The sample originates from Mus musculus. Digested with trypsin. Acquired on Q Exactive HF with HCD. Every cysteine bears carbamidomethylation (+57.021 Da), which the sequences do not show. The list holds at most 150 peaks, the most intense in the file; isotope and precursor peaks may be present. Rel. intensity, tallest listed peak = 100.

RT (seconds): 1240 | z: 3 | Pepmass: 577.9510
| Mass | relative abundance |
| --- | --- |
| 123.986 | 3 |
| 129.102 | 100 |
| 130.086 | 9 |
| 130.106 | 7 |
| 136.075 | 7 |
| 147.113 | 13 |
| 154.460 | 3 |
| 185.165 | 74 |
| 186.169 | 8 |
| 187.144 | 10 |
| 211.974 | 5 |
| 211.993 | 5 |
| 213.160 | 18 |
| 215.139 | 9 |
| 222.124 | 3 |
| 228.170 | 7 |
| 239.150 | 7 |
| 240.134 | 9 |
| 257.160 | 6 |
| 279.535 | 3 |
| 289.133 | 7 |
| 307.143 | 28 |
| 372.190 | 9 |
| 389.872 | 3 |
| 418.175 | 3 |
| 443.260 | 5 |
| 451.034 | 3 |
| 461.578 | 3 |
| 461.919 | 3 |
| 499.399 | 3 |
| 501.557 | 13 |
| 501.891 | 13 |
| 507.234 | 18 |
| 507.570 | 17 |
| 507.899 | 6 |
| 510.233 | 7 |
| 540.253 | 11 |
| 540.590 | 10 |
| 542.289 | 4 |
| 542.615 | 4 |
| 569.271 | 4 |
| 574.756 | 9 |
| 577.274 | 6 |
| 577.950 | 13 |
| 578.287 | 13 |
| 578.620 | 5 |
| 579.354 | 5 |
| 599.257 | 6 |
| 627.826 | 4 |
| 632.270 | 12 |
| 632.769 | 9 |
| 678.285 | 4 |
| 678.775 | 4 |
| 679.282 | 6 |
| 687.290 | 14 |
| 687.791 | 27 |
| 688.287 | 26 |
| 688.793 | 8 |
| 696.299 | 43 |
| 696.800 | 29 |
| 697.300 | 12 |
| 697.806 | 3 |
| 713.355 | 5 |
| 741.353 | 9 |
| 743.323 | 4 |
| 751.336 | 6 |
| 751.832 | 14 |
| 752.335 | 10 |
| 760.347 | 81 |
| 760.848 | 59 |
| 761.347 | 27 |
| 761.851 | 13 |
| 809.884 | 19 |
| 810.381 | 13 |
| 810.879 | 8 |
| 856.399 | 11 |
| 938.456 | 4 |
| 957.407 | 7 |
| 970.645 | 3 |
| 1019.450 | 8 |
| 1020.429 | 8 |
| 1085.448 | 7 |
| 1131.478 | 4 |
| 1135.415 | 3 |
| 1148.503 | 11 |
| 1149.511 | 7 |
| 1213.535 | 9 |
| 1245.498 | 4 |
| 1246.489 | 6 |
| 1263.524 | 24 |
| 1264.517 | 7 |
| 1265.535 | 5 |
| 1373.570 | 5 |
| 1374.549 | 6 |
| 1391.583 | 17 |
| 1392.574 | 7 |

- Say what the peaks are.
  147.113 = y1 | 307.143 = y2 | 856.399 = y6 | 510.233 = y7++ | 1148.503 = y8 | 574.756 = y8++ | 1263.524 = y9 | 632.270 = y9++ | 1391.583 = y10 | 696.299 = y10++ | 760.347 = y11++ | 507.234 = y11+++ | 809.884 = y12++ | 540.253 = y12+++ | 213.160 = b2 | 713.355 = b11++ | 129.102 = y1-H2O | 130.086 = y1-NH3 | 289.133 = y2-H2O | 418.175 = y3-H2O | 1131.478 = y8-NH3 | 1373.570 = y10-H2O | 687.290 = y10-H2O++ | 687.791 = y10-NH3++ | 751.336 = y11-H2O++ | 751.832 = y11-NH3++ | 185.165 = a2 | 577.950 = prec+++ | 228.170 = int. VK | 257.160 = int. KQ | 372.190 = int. KQD | 136.075 = Y immonium | 130.106 = y1-H2O iso1 | 186.169 = a2 iso1 | 507.570 = y11+++ iso1 | 540.590 = y12+++ iso1 | 578.287 = prec+++ iso1 | 578.620 = prec+++ iso2 | 632.769 = y9++ iso1 | 688.287 = y10-NH3++ iso1 | 688.793 = y10-NH3++ iso2 | 696.800 = y10++ iso1 | 697.300 = y10++ iso2 | 697.806 = y10++ iso3 | 752.335 = y11-NH3++ iso1 | 760.848 = y11++ iso1 | 761.347 = y11++ iso2 | 761.851 = y11++ iso3 | 810.381 = y12++ iso1 | 810.879 = y12++ iso2 | 1149.511 = y8 iso1 | 1264.517 = y9 iso1

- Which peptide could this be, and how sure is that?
  - IVKQDEYTRYECK - 0.99